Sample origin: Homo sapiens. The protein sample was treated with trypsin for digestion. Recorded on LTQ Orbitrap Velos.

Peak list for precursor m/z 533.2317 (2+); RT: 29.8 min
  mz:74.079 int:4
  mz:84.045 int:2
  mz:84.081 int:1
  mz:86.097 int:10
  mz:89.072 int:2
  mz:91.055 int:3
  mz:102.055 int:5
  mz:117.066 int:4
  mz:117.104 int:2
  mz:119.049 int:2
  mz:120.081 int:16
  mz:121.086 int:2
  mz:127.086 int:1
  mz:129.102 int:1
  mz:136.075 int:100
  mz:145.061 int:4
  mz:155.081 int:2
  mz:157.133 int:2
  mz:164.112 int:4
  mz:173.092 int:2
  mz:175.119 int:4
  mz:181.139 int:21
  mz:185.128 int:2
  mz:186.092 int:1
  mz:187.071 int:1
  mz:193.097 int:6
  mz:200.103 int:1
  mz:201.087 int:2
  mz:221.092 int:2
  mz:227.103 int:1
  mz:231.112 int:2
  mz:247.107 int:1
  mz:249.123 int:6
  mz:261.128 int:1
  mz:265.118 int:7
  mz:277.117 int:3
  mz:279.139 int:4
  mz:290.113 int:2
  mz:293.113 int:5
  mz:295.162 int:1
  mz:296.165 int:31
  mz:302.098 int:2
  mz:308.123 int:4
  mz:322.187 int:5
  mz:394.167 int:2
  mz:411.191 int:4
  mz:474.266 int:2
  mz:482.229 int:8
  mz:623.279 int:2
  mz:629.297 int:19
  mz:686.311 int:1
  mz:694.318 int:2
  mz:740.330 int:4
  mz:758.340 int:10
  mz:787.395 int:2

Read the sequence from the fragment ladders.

The 2+ precursor ion, m/z 533.2317, has neutral mass 1064.449 Da.

y series | from C-terminus | start H2O + H+ (19.018):
y1 181.139: +162.121 = R(+6.02)
y2 296.165: +115.026 = D
y3 411.191: +115.026 = D
y4 482.229: +71.038 = A
y5 629.297: +147.068 = F
y6 758.340: +129.043 = E
Whole peptide (MH+) minus the last y ion: 307.12 = a gap that fits C(+57.02) + F (order open)

Reading from the N-terminal end, the b series starts at a proton (1.007):
b2 145.061: +144.054 = a gap that fits G + S (order open)
b3 308.123: +163.062 = Y

Together the steps give {144.054}YEFADDR(+6), with each open stretch written as its mass.

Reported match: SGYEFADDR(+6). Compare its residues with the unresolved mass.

144.054 Da is SG, whose residues add up to 144.053.
The whole peptide comes to 1064.451 Da, against 1064.449 measured.

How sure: near certain, 99%
Peak annotations:
- 136.075: Y immonium
- 296.165: y2
- 181.139: y1
- 629.297: y5
- 120.081: F immonium
- 758.340: y6
- 482.229: y4
- 265.118: int YE-CO
- 249.123: int EF-CO
- 193.097: int GY-CO
- 102.055: E immonium
- 293.113: int YE
- 740.330: y6-H2O
- 117.066: a2
- 411.191: y3
- 164.112: y1-NH3
- 279.139: y2-NH3
- 145.061: b2
- 308.123: b3
- 277.117: int EF
- 221.092: int GY
- 394.167: y3-NH3
- 84.045: E-H2O immonium
- 121.086: F immonium isotope
- 302.098: int ADD
- 290.113: b3-H2O
- 187.071: int AD